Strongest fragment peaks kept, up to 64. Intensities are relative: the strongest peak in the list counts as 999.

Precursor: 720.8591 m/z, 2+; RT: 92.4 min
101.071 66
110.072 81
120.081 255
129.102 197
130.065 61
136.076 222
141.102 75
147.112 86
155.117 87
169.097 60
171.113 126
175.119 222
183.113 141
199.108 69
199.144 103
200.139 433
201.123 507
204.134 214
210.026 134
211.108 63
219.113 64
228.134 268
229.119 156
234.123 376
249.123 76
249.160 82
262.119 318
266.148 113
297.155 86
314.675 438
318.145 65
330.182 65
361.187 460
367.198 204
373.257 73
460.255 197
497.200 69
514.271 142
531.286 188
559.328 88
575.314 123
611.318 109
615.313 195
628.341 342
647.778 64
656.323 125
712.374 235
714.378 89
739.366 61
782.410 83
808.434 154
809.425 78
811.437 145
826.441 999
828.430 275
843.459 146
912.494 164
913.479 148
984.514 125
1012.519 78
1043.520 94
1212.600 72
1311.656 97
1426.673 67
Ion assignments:
201.123 → a2+
828.430 → y7+
120.081 → imm(F)
136.076 → imm(Y)
204.134 → y2+
367.198 → y3+
129.102 → y1-H2O+
615.313 → y5+
229.119 → b2+
514.271 → y4+
984.514 → y9+
714.378 → y6+
147.112 → y1+
1212.600 → y11+
497.200 → b5-NH3+
211.108 → b2-H2O+
Best hit: DLNNGVNVTFYGK
Certainty: near certain
PTMs: none
Formula: C64H97N17O21
Precursor error: -0.6 ppm
Explained intensity: 27%
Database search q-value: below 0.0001
Observed mass: 1439.704 Da
Order taken from the database: D1-L2, G5-V6

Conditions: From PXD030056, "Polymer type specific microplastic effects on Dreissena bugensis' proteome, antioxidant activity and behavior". Organism of origin: Dreissena rostriformis bugensis. Sample conditions: material: digestive gland. Cleavage enzyme: trypsin. Analysis was carried out on Q Exactive HF-X.